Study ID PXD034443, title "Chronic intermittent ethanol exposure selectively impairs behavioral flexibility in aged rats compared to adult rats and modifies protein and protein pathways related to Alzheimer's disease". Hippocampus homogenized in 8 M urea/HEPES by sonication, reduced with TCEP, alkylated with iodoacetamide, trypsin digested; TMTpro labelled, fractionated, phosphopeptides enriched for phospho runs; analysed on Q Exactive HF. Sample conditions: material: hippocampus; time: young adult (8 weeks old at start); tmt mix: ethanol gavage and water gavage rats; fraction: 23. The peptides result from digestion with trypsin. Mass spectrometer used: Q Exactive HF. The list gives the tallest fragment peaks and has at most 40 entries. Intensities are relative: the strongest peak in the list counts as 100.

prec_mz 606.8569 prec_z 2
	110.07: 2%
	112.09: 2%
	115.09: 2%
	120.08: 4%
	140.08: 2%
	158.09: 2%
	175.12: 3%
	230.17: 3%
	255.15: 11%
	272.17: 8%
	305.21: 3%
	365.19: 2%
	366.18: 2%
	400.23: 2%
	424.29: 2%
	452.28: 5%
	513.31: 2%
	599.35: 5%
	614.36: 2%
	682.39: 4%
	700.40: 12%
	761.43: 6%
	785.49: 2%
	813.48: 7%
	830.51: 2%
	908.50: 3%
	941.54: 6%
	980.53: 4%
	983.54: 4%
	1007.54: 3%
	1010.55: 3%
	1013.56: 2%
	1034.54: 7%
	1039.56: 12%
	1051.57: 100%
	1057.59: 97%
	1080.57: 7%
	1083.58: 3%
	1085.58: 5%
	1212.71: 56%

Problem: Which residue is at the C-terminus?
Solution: It is arginine (R).

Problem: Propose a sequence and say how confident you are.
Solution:
1. (tmtpro)-FFTLQPR | secure, 99%

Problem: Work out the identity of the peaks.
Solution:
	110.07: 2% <n/a>
	112.09: 2% <imm. R-NH3>
	115.09: 2% <n/a>
	120.08: 4% <imm. F>
	140.08: 2% <n/a>
	158.09: 2% <y_1-NH3>
	175.12: 3% <y_1>
	230.17: 3% <n/a>
	255.15: 11% <y_2-NH3>
	272.17: 8% <y_2>
	305.21: 3% <cleaved tag>
	365.19: 2% <n/a>
	366.18: 2% <n/a>
	400.23: 2% <y_3>
	424.29: 2% <a_1>
	452.28: 5% <b_1>
	513.31: 2% <y_4>
	599.35: 5% <b_2>
	614.36: 2% <y_5>
	682.39: 4% <b_3-H2O>
	700.40: 12% <b_3>
	761.43: 6% <y_6>
	785.49: 2% <a_4>
	813.48: 7% <b_4>
	830.51: 2% <n/a>
	908.50: 3% <n/a>
	941.54: 6% <b_5>
	980.53: 4% <n/a>
	983.54: 4% <n/a>
	1007.54: 3% <n/a>
	1010.55: 3% <n/a>
	1013.56: 2% <n/a>
	1034.54: 7% <n/a>
	1039.56: 12% <n/a>
	1051.57: 100% <n/a>
	1057.59: 97% <n/a>
	1080.57: 7% <n/a>
	1083.58: 3% <n/a>
	1085.58: 5% <n/a>
	1212.71: 56% <prec>

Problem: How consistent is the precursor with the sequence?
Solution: The computed m/z is 606.8566; the error is therefore +0.4 ppm.

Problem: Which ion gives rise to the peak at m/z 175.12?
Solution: mz=175.12; ion=y_1; description=the last residue (R), charge 1+

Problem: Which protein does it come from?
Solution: Neurocan core protein (Ncan, P55067), residues 59 to 65.